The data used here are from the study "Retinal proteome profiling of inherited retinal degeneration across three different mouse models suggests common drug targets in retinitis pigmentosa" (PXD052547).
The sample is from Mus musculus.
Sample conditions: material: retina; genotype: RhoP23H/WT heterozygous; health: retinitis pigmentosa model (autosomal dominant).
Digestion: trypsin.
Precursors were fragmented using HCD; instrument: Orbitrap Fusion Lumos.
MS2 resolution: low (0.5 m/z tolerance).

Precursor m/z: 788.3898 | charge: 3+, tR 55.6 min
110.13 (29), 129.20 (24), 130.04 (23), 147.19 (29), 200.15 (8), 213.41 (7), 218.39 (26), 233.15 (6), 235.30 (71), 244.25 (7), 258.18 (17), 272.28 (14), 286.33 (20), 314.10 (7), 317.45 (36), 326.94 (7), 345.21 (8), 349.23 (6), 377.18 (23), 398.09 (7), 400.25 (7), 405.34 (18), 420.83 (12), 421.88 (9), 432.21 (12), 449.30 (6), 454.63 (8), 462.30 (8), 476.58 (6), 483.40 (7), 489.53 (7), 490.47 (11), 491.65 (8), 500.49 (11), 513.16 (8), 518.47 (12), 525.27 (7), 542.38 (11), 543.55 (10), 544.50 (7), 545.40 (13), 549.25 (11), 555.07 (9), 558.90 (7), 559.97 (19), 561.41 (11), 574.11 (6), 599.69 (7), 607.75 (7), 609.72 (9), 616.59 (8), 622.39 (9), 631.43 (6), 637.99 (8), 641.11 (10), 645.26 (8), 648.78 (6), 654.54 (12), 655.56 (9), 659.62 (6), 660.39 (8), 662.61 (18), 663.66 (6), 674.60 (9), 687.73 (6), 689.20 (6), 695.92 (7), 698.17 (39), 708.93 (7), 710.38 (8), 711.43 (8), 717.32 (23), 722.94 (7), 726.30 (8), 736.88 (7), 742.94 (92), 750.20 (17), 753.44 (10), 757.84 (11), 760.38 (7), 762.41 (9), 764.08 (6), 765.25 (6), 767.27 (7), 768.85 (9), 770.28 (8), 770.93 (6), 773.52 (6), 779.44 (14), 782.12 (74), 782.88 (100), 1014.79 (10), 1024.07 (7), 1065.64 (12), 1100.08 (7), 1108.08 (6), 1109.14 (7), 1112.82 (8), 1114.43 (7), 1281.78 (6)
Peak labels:
147.19  y1 +K
218.39  y2 +A
317.45  y3 +V
432.21  y4 +D
545.40  y5 +I
660.39  y6 +D
717.32  y7 +G
1281.78  y12
698.17  y13^2 +I
762.41  y14^2 +E
235.30  b2 +HP
542.38  b4 +C[Carbamidomethyl]F
129.20  y1-18
753.44  y14-18^2
377.18  b3-18
1014.79  b18-18^2
782.12  precursor-18^3
Top candidate: HPC[Carbamidomethyl]FIIAEIGQNHQGDIDVAK with an M+1 precursor
ID confidence: 70%
Alternative assignments: HPC[Carbamidomethyl]FIIAEIGQN[Deamidated]HQGDIDVAK (confidence 10%)
Neutral mass: 2362.148 Da (M+1 peak)